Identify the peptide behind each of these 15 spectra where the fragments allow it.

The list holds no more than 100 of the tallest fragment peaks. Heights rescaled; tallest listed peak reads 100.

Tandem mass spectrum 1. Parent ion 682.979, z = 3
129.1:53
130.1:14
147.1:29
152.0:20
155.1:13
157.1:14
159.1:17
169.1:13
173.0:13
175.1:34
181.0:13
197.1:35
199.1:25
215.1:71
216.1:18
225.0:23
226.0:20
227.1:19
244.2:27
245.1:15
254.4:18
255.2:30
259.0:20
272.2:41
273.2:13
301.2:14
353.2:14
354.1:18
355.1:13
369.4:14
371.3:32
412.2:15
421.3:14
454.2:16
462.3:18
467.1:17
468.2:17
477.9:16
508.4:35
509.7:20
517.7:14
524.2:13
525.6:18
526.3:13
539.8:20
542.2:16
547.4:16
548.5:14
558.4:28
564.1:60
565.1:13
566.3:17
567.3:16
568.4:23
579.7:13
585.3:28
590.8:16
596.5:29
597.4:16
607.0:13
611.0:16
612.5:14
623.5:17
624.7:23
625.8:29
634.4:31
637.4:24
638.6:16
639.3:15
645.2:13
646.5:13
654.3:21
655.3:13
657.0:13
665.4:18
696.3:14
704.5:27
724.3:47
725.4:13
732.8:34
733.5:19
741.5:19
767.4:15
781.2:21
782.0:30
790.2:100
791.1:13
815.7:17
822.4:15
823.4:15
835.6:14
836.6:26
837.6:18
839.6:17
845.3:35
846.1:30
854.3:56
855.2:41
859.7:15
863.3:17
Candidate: EIQNGTLRES(+79.97)DSEHVPR 0.95
Monoisotopic mass: 2045.9168 Da
Share of listed intensity explained: 23%
Order not shown by the fragments: E1-N4, T6-L7, E9-D11
Matched peaks:
| m/z | ion |
|---|---|
| 790.2 | b_14-H3PO4^2 or y_14-H3PO4^2 |
| 215.1 | a_2 |
| 724.3 | y_6 |
| 272.2 | y_2 |
| 508.4 | y_4 |
| 175.1 | y_1 |
| 371.3 | y_3 |
| 782.0 | y_13^2 |
| 637.4 | y_5 |
| 568.4 | y_9^2 |
| 542.2 | b_5 |
| 353.2 | b_3-H2O or y_3-H2O |
| 646.5 | y_10^2 |
| 725.4 | y_6 iso1 |
| 657.0 | b_12-H3PO4^2 |

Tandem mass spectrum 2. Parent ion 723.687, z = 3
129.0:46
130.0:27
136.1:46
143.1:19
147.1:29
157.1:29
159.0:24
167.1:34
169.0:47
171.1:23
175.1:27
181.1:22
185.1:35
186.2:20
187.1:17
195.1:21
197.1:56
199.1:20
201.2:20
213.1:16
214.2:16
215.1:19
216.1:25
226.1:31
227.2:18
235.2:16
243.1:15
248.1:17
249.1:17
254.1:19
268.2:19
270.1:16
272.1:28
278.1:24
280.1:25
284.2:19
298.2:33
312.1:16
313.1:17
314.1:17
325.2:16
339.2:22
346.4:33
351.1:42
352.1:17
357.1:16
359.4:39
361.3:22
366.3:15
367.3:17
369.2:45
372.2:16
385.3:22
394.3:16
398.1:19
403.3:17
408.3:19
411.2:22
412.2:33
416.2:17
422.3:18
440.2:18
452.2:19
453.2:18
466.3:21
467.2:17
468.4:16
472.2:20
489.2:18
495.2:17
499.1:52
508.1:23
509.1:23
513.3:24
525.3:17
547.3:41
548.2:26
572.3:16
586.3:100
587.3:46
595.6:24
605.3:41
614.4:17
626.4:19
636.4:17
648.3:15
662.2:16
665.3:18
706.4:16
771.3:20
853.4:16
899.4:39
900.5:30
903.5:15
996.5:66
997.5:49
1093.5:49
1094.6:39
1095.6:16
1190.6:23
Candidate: GASPVTPSTT(+79.97)PPPPTDPQLTK 0.40; GASPVTPS(+79.97)TTPPPPTDPQLTK 0.25; GASPVT(+79.97)PSTTPPPPTDPQLTK 0.20; GASPVTPST(+79.97)TPPPPTDPQLTK 0.15
Matched peaks under the best match:
| m/z | ion |
|---|---|
| 586.3 | y_5 |
| 996.5 | y_9 |
| 997.5 | y_9 iso1 |
| 1093.5 | y_10 |
| 129.0 | b_2 |
| 547.3 | y_10^2 |
| 899.4 | y_8 |
| 1094.6 | y_10 iso1 |
| 412.2 | b_5 |
| 147.1 | y_1 |
| 216.1 | b_3 |
| 513.3 | b_6 |
| 1190.6 | y_11 |
| 361.3 | y_3 |
| 489.2 | y_4 |
| 313.1 | b_4 |
| 495.2 | b_6-H2O |
| 248.1 | y_2 |

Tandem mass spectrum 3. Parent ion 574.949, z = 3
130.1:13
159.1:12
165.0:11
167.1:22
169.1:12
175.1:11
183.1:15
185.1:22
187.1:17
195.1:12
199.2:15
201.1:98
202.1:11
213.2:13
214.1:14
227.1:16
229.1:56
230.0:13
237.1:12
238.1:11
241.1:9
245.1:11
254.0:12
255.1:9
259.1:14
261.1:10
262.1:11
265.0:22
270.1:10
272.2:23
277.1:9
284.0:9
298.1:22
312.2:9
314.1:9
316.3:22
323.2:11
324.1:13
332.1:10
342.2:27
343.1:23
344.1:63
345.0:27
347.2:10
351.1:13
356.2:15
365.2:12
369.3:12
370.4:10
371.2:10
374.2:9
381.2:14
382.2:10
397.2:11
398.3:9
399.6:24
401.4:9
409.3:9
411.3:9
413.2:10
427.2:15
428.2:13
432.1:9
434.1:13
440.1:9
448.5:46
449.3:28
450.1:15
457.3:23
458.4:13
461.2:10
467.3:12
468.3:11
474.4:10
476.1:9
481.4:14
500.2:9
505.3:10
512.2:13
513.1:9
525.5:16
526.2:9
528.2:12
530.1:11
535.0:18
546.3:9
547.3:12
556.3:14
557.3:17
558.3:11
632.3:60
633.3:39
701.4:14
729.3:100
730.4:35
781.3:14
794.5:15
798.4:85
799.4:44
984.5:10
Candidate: DLDLLASVPS(+79.97)PSSVSR 0.98
Monoisotopic mass: 1721.8237 Da
Share of listed intensity explained: 21%
Order not shown by the fragments: D1-L2, L5-S10, P11-V14
Matched peaks:
| m/z | ion |
|---|---|
| 201.1 | a_2 |
| 344.1 | b_3 |
| 632.3 | y_6 |
| 229.1 | b_2 |
| 448.5 | y_8^2 or y_4 |
| 457.3 | b_4 |
| 701.4 | y_7-H3PO4 |
| 262.1 | y_2 |
| 175.1 | y_1 |

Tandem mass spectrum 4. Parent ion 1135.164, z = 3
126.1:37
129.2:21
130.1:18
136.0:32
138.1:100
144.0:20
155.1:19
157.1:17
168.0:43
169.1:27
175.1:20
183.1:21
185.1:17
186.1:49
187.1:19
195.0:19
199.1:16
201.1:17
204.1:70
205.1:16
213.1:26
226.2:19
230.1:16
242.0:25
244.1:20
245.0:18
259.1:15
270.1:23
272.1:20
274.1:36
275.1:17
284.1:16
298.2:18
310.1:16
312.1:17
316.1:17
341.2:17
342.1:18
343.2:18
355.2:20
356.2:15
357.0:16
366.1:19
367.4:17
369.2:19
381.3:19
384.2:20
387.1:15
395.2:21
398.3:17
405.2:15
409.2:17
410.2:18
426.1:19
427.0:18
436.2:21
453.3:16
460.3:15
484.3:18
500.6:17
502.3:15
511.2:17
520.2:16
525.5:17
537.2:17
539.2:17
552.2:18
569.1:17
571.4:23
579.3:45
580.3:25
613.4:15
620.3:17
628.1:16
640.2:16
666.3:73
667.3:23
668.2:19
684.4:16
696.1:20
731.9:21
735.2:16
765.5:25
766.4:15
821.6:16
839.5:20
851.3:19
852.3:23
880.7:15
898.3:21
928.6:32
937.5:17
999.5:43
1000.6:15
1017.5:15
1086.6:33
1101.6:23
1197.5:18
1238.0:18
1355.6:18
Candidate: not identified

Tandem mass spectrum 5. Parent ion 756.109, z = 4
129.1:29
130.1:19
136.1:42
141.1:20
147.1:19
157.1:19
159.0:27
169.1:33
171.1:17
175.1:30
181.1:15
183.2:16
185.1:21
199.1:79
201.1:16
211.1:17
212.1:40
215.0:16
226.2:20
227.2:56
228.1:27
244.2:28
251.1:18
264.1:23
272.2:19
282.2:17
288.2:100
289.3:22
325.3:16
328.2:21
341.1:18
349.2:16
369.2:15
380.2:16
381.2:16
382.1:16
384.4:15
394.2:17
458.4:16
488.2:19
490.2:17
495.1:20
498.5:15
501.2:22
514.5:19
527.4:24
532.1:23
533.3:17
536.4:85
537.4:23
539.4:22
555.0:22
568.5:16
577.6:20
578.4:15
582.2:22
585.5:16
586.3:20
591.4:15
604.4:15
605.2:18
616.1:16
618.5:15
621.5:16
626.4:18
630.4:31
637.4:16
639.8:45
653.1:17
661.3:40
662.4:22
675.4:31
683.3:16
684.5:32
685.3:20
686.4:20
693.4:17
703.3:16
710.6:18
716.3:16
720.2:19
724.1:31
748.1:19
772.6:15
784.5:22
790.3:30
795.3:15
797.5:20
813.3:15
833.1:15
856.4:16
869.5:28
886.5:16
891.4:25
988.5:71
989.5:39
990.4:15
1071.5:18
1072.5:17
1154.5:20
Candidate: LLTPNPGYGTQVGTSPAPTT(+79.97)PTEEEDLR 0.90
Monoisotopic mass: 3020.4016 Da
Share of listed intensity explained: 34%
Order not shown by the fragments: P4-N5, P6-G7, G9-A17, P18-T20, E24-D26
Matched peaks:
| m/z | ion |
|---|---|
| 288.2 | y_2 |
| 536.4 | y_9-H3PO4^2 |
| 199.1 | a_2 |
| 988.5 | y_8 |
| 227.2 | b_2 |
| 136.1 | Y immonium |
| 661.3 | y_5 |
| 989.5 | y_8 iso1 |
| 684.5 | y_11^2 |
| 675.4 | b_7-H2O |
| 790.3 | y_6 |
| 175.1 | y_1 |
| 891.4 | y_7 |
| 539.4 | b_5 |
| 662.4 | y_5 iso1 |
| 328.2 | b_3 |
| 157.1 | y_1-H2O |
| 1071.5 | y_9-H3PO4 |
| 693.4 | b_7 |
| 856.4 | b_8 |

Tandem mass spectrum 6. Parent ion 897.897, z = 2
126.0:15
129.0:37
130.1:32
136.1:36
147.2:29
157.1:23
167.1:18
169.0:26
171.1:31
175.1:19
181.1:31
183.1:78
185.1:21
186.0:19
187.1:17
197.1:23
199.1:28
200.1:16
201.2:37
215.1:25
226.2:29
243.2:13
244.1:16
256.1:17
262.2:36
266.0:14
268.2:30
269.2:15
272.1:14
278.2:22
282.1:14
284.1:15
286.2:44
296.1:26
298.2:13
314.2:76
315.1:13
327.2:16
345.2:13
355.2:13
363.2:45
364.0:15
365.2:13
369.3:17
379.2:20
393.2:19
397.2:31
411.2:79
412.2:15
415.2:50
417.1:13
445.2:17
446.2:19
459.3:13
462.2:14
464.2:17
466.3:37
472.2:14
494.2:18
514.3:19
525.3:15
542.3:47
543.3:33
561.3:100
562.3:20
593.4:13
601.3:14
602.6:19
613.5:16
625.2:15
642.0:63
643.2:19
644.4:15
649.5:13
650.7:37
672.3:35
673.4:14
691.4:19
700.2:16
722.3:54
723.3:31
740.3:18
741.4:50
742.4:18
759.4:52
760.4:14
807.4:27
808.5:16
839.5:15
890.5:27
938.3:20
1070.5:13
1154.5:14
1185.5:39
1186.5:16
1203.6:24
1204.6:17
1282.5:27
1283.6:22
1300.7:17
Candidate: (+42.01)-SALT(+79.97)PPTDMPTPTTDK 0.90; (+42.01)-SALTPPT(+79.97)DMPTPTTDK 0.10
Monoisotopic mass: 1793.7794 Da
Share of listed intensity explained: 37%
Order not shown by the fragments: S1-A2, P6-D8, P10-T11
Matched peaks under the best match:
| m/z | ion |
|---|---|
| 561.3 | y_5 |
| 183.1 | b_2-H2O |
| 314.2 | b_3 |
| 759.4 | y_7 |
| 741.4 | y_13^2 or y_7-H2O |
| 363.2 | y_3 |
| 286.2 | a_3 |
| 201.2 | b_2 |
| 129.0 | y_1-H2O |
| 650.7 | y_12^2 |
| 262.2 | y_2 |
| 397.2 | b_4-H3PO4 |
| 147.2 | y_1 |
| 890.5 | y_8 |
| 807.4 | b_8-H3PO4 |
| 296.1 | b_3-H2O |
| 1203.6 | y_11 |
| 562.3 | y_5 iso1 |
| 938.3 | b_9-H3PO4 |
| 494.2 | b_5-H3PO4 or y_9-H2O^2 |
| 1204.6 | y_11 iso1 |
| 464.2 | y_4 |
| 1300.7 | y_12 |
| 244.1 | y_2-H2O |
| 808.5 | b_8-H3PO4 iso1 |
| 364.0 | y_3 iso1 |
| 760.4 | y_7 iso1 |
| 345.2 | y_3-H2O |

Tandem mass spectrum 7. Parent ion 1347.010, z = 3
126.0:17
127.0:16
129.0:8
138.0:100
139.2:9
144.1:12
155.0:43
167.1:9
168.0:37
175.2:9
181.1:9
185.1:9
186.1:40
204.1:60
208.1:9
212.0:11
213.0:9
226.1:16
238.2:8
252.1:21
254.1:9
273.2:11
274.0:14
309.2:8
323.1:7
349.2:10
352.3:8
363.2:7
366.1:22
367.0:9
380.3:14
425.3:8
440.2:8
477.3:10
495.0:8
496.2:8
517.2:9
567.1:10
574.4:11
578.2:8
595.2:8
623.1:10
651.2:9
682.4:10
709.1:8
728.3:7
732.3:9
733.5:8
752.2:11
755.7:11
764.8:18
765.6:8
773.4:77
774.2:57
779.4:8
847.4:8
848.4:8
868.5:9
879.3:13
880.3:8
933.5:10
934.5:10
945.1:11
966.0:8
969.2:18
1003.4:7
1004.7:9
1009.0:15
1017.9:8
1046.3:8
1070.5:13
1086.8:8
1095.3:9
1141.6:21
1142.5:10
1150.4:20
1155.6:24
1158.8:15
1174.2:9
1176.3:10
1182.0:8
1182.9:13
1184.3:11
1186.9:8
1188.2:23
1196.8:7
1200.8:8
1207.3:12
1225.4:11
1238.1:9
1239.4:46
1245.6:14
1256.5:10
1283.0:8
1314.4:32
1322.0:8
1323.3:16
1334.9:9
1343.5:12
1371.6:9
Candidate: no reliable match

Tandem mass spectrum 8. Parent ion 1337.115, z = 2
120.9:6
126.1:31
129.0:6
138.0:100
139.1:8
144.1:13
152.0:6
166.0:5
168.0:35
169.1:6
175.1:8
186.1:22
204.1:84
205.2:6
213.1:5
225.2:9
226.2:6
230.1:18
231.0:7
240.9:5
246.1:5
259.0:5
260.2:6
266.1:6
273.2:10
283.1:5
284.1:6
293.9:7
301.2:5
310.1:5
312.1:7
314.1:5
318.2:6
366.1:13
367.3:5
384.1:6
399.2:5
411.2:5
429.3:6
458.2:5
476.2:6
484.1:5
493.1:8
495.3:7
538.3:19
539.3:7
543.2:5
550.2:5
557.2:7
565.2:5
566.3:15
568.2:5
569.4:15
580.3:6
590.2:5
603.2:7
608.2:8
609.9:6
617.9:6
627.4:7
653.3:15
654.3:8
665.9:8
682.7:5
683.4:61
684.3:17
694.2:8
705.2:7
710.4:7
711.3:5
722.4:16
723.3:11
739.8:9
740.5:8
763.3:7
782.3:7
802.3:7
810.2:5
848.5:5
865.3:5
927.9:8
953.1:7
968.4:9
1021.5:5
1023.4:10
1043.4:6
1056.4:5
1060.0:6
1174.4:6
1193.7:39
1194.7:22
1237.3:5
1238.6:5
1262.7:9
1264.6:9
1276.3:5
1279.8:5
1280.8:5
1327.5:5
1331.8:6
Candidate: no reliable match

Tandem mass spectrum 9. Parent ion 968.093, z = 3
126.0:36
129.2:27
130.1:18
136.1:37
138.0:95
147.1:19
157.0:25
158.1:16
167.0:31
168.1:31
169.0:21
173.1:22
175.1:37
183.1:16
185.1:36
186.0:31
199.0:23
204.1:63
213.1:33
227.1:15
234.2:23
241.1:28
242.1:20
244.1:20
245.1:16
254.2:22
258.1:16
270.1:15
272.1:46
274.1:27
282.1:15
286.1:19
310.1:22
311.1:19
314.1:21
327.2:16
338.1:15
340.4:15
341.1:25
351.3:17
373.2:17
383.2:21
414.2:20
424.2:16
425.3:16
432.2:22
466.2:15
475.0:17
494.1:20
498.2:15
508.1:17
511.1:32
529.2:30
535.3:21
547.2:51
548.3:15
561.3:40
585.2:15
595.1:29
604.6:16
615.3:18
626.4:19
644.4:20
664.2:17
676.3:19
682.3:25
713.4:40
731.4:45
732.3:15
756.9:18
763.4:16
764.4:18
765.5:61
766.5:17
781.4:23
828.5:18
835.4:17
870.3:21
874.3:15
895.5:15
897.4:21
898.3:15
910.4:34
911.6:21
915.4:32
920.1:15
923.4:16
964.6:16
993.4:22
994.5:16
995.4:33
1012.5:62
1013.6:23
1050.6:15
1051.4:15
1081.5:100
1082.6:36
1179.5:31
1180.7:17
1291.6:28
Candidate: SALVHSSVETYT(+79.97)PPDTSSASEDEGSLR 0.30; SALVHSSVETYTPPDTSSAS(+79.97)EDEGSLR 0.20; SALVHSSVETYTPPDTS(+79.97)SASEDEGSLR 0.15; SALVHSSVETYTPPDT(+79.97)SSASEDEGSLR 0.10; something unlisted 0.25
Matched peaks under the best match:
| m/z | ion |
|---|---|
| 1012.5 | y_19-H3PO4^2 |
| 272.1 | b_3 |
| 561.3 | y_5 |
| 136.1 | Y immonium |
| 175.1 | y_1 |
| 910.4 | b_9 |
| 915.4 | y_25^3 |
| 682.3 | b_7 |
| 157.0 | y_1-H2O |
| 781.4 | b_8 |
| 254.2 | b_3-H2O |
| 432.2 | y_4 |
| 993.4 | b_10-H2O |
| 911.6 | b_9 iso1 |
| 414.2 | y_4-H2O |
| 244.1 | a_3 |
| 676.3 | y_6 |
| 508.1 | b_5 |
| 994.5 | b_10-H2O iso1 |
| 763.4 | b_8-H2O |
| 270.1 | y_2-H2O |
| 1050.6 | y_10 |
| 874.3 | y_8-H2O or b_16-H2O^2 |

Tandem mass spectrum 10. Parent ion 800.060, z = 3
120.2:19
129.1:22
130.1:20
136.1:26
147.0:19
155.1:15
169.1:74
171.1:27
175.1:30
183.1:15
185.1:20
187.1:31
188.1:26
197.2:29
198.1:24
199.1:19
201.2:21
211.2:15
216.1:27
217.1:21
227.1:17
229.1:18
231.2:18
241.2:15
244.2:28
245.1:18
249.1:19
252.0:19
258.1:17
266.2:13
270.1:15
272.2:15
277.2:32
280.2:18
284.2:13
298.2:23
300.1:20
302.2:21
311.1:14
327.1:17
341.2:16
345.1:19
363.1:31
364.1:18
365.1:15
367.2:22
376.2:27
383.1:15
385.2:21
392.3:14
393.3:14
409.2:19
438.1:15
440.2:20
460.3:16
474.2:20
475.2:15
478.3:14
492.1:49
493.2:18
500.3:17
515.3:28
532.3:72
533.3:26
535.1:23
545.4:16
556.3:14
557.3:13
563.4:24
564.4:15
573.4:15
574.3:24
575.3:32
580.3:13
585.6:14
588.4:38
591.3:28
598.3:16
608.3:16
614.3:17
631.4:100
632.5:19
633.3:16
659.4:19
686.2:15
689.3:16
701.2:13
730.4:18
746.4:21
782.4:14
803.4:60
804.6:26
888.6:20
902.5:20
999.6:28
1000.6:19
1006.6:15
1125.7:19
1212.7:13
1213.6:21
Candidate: NTFEVIPVTSSGS(+79.97)PVGDVPFIR 0.85; NTFEVIPVT(+79.97)SSGSPVGDVPFIR 0.05
Monoisotopic mass: 2397.1617 Da
Share of listed intensity explained: 29%
Order not shown by the fragments: N1-T2, I6-S11, G12-S13, P19-I21
Matched peaks under the best match:
| m/z | ion |
|---|---|
| 631.4 | y_5 |
| 532.3 | y_4 |
| 803.4 | y_7 |
| 492.1 | b_4 |
| 588.4 | b_11^2 |
| 363.1 | b_3 |
| 175.1 | y_1 |
| 591.3 | b_5 |
| 999.6 | y_9 |
| 216.1 | b_2 |
| 533.3 | y_4 iso1 |
| 804.6 | y_7 iso1 |
| 746.4 | y_6 |
| 902.5 | y_8 |
| 474.2 | b_4-H2O |
| 1000.6 | y_9 iso1 |
| 632.5 | y_5 iso1 |
| 493.2 | b_4 iso1 |
| 614.3 | y_5-NH3 |

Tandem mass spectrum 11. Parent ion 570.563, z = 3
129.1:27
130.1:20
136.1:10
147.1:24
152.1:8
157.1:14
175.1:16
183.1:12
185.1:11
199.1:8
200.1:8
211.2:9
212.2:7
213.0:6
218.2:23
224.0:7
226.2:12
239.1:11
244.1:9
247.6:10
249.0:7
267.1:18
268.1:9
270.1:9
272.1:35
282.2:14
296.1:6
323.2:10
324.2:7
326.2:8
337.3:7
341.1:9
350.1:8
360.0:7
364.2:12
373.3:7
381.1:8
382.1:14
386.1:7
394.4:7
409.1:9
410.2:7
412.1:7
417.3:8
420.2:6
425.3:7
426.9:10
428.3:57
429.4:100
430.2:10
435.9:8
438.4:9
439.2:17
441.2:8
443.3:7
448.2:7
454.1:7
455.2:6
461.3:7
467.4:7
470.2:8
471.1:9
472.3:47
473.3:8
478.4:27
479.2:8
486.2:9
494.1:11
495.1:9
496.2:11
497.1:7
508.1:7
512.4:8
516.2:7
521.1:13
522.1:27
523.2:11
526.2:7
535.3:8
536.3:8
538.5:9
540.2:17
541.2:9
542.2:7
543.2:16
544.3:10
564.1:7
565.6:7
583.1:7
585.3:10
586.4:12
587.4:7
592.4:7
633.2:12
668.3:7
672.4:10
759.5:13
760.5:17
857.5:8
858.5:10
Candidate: HEDGTQS(+79.97)DSEDPLAK at M+1 0.90; HEDGTQSDS(+79.97)EDPLAK at M+1 0.10
Monoisotopic mass: 1707.6625 Da
Share of listed intensity explained: 30%
Order not shown by the fragments: H1-E2, S7-S9, P12-L13
Matched peaks under the best match:
| m/z | ion |
|---|---|
| 428.3 | y_4 |
| 472.3 | y_9-H3PO4^2 |
| 272.1 | y_5^2 |
| 129.1 | y_1-H2O |
| 147.1 | y_1 |
| 218.2 | y_2 |
| 267.1 | b_2 |
| 540.2 | b_5 |
| 439.2 | b_4 |
| 543.2 | y_5 |
| 382.1 | b_3 |
| 364.2 | b_3-H2O |
| 239.1 | a_2 |
| 672.4 | y_6 |
| 426.9 | b_8-H3PO4^2 |
| 585.3 | y_10^2 |
| 470.2 | b_9-H3PO4^2 |
| 592.4 | b_11-H3PO4^2 |
| 668.3 | b_6 |

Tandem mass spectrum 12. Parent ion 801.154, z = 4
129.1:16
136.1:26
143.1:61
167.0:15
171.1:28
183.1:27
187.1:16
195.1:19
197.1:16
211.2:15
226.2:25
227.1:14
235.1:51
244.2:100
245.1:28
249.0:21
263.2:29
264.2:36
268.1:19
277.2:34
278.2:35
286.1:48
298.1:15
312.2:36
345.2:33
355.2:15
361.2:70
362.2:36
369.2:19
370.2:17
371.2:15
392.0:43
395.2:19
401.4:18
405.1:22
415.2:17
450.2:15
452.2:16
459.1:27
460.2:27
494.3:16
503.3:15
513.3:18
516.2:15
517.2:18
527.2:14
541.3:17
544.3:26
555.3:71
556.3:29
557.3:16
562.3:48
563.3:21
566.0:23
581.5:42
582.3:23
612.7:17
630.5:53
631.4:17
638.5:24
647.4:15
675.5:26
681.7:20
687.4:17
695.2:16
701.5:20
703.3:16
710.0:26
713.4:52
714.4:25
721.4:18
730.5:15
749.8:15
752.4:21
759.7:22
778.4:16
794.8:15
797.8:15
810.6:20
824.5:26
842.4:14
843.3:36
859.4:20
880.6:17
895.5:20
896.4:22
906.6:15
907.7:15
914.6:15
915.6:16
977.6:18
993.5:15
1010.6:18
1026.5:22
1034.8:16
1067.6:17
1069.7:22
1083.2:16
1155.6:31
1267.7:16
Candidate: no reliable match

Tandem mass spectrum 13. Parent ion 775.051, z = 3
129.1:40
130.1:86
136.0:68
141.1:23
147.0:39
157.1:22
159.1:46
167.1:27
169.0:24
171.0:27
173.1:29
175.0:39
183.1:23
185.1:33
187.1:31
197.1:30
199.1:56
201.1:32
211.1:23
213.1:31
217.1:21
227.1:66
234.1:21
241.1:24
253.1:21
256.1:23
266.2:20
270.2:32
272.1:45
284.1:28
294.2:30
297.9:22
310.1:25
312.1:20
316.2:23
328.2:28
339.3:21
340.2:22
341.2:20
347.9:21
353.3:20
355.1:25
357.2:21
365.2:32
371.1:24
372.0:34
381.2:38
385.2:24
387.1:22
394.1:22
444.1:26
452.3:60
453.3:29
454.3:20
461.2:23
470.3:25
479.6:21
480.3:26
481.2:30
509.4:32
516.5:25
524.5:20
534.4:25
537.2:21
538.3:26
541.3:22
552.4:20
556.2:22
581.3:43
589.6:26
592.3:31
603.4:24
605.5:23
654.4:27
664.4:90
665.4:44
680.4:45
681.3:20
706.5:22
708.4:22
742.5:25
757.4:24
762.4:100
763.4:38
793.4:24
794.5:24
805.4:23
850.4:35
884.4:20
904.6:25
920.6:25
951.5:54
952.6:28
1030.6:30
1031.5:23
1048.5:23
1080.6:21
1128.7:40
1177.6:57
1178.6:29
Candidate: IRLS(+79.97)PDPWTPETGLVTDAFK 0.75; IRLSPDPWT(+79.97)PETGLVTDAFK 0.20
Matched peaks under the best match:
| m/z | ion |
|---|---|
| 762.4 | b_6 |
| 664.4 | b_6-H3PO4 |
| 452.3 | b_4-H3PO4 |
| 1177.6 | y_11 |
| 951.5 | y_9 |
| 159.1 | W immonium |
| 680.4 | y_6 |
| 665.4 | b_6-H3PO4 iso1 |
| 581.3 | y_5 |
| 129.1 | y_1-H2O |
| 147.0 | y_1 |
| 763.4 | b_6 iso1 |
| 381.2 | b_7-H3PO4^2 |
| 850.4 | y_8 |
| 270.2 | b_2 |
| 365.2 | y_3 |
| 294.2 | y_2 |
| 1178.6 | y_11 iso1 |
| 952.6 | y_9 iso1 |
| 480.3 | y_4 |
| 589.6 | y_11^2 |
| 742.5 | prec-H3PO4^3 |
| 793.4 | y_7 |
| 1048.5 | b_9-H3PO4 |
| 183.1 | y_3^2 or b_3-H2O^2 |
| 1080.6 | y_10 |
| 253.1 | b_2-NH3 |
| 681.3 | y_6 iso1 |

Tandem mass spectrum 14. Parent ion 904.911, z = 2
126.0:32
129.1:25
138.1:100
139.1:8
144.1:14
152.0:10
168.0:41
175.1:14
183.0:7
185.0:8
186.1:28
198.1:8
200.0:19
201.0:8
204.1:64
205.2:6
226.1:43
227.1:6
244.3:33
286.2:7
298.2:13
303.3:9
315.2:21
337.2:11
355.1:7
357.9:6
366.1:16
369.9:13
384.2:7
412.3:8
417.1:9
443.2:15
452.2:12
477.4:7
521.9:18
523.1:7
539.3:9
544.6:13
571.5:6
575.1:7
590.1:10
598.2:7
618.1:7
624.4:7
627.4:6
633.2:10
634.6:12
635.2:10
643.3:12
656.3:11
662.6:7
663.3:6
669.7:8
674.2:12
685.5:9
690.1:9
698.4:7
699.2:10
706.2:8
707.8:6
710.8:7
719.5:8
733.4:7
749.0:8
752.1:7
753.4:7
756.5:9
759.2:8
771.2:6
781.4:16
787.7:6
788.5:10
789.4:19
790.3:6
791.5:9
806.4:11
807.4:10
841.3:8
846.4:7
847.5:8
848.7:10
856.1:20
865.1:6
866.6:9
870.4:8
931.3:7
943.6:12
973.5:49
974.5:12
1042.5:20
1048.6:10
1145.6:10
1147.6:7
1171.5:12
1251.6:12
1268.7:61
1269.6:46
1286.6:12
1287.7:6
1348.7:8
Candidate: AQDKPES(+79.97)PSGSTQIQR 0.98
Monoisotopic mass: 1807.8102 Da
Share of listed intensity explained: 27%
Order not shown by the fragments: A1-Q2, P5-S7, P8-S9, S11-T12, Q13-I14
Matched peaks:
| m/z | ion |
|---|---|
| 1268.7 | y_12-H3PO4 |
| 973.5 | y_9 |
| 315.2 | b_3 |
| 856.1 | prec-H3PO4^2 |
| 1042.5 | y_10-H3PO4 |
| 200.0 | b_2 |
| 789.4 | y_7 |
| 521.9 | y_10-H3PO4^2 |
| 443.2 | b_4 |
| 175.1 | y_1 |
| 298.2 | b_3-NH3 |
| 1171.5 | y_11-H3PO4 |
| 974.5 | y_9 iso1 |
| 633.2 | b_12^2 |
| 635.2 | y_11^2 or y_12-H3PO4^2 |
| 756.5 | y_14-H3PO4^2 |
| 539.3 | b_10^2 |
| 303.3 | y_2 |
| 1348.7 | y_12-H2O |
| 183.0 | b_2-NH3 |
| 286.2 | y_2-NH3 |
| 790.3 | y_7 iso1 |
| 627.4 | y_5-H2O |

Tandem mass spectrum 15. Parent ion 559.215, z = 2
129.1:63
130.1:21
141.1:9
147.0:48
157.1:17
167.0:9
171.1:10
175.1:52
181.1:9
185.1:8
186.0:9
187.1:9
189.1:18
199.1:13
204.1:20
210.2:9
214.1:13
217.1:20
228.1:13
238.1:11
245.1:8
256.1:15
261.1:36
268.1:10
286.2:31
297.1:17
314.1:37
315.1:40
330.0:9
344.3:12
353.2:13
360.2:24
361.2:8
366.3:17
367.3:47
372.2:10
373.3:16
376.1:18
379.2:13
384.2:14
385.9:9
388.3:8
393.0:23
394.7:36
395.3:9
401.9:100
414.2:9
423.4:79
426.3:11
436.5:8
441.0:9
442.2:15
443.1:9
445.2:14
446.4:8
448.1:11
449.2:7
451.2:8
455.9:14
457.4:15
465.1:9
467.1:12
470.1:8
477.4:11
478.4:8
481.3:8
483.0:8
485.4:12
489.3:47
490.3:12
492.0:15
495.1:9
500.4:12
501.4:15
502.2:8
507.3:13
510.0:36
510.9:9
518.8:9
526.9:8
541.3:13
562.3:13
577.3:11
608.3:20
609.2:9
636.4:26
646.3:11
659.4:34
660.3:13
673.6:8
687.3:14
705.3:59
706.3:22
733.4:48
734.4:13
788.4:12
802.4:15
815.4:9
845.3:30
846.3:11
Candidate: no reliable match

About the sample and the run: The biological material was derived from Mus musculus. Acquisition was done on Orbitrap Fusion Lumos. The fragment scans are low resolution (about ±0.5 m/z).